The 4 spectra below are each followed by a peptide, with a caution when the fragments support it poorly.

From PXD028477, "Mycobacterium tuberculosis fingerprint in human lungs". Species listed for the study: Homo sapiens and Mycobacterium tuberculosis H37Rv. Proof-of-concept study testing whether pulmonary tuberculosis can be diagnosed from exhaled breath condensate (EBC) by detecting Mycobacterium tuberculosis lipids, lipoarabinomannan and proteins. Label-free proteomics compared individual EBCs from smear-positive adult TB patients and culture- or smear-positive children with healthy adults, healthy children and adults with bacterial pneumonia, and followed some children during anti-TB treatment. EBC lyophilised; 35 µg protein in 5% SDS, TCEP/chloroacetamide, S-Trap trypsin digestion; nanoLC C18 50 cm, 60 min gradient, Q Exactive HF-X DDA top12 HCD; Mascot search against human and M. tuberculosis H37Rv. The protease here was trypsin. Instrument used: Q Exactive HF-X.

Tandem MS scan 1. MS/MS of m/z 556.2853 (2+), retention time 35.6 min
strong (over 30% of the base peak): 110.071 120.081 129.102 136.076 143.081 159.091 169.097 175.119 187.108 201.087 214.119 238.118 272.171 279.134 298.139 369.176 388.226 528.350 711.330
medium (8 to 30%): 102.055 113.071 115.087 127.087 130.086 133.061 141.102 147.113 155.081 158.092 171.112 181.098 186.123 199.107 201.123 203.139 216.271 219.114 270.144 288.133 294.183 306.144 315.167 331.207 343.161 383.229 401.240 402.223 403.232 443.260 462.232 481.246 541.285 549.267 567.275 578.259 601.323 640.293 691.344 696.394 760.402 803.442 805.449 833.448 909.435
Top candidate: AAAEPAEAPTLA
Assignment confidence: very high
Alternatives: none
Cleavages seen: 7 of 11
Precursor neutral mass: 1110.556 Da
Interpreted peaks: [(102.055, "imm. E"), (115.087, "a2"), (143.081, "b2"), (186.123, "a3"), (203.139, "y2"), (214.119, "b3"), (315.167, "a4"), (343.161, "b4"), (383.229, "y4-18"), (401.240, "y4"), (601.323, "y6"), (640.293, "b7"), (711.330, "b8"), (909.435, "b10")]

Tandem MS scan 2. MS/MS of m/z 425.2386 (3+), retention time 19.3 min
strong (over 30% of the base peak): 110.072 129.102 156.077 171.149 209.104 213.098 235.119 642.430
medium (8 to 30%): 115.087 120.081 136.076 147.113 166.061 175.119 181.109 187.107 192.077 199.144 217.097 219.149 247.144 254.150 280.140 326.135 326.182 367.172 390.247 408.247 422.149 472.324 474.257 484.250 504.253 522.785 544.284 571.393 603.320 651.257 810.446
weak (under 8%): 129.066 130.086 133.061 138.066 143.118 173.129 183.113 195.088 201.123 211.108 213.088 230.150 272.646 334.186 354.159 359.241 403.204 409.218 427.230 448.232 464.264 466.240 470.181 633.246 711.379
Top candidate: TKPHVNIGTIGH
Assignment confidence: very high
Alternatives: none
Cleavages seen: 9 of 11
Precursor neutral mass: 1272.694 Da
Interpreted peaks: [(110.072, "imm. H"), (138.066, "y1-18"), (156.077, "y1"), (195.088, "y2-18"), (213.098, "y2"), (230.150, "b2"), (326.182, "y3"), (334.186, "int PHV"), (409.218, "y4-18"), (427.230, "y4"), (448.232, "int PHVN"), (464.264, "b4"), (466.240, "y5-18"), (474.257, "y9^2"), (484.250, "y5"), (522.785, "y10^2"), (711.379, "y7"), (810.446, "y8")]

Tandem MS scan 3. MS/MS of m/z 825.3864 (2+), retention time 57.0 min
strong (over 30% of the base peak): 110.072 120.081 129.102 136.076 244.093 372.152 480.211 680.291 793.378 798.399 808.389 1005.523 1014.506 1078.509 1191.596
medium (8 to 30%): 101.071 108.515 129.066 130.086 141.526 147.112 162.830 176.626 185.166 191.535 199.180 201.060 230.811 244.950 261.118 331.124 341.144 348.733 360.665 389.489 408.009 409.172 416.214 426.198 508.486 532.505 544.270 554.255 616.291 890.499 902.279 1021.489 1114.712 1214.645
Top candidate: AGDQSIGDLIAEAM(+15.99)DK
Assignment confidence: very high
Alternatives: none
Cleavages seen: 11 of 15
Precursor neutral mass: 1648.758 Da
Interpreted peaks: [(101.071, "a2"), (129.066, "b2"), (129.102, "y1-18"), (130.086, "y1-17"), (147.112, "y1"), (244.093, "b3"), (331.124, "int DQS"), (372.152, "b4"), (409.172, "y3"), (416.214, "y4-64"), (480.211, "y4"), (554.255, "b6-18"), (616.291, "y6-64"), (680.291, "y6"), (793.378, "y7"), (1014.506, "y10-64"), (1021.489, "y9"), (1078.509, "y10"), (1191.596, "y11")]

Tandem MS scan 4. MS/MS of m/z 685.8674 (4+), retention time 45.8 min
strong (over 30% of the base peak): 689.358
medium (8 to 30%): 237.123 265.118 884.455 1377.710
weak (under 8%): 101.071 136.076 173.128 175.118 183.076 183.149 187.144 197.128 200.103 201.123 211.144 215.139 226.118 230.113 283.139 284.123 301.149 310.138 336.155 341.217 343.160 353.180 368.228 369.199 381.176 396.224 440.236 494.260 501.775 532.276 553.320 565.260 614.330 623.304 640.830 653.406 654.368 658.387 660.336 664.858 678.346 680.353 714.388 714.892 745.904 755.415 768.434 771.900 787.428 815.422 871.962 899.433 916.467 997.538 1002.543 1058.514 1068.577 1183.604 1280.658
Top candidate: not identified
Precursor neutral mass: 2739.440 Da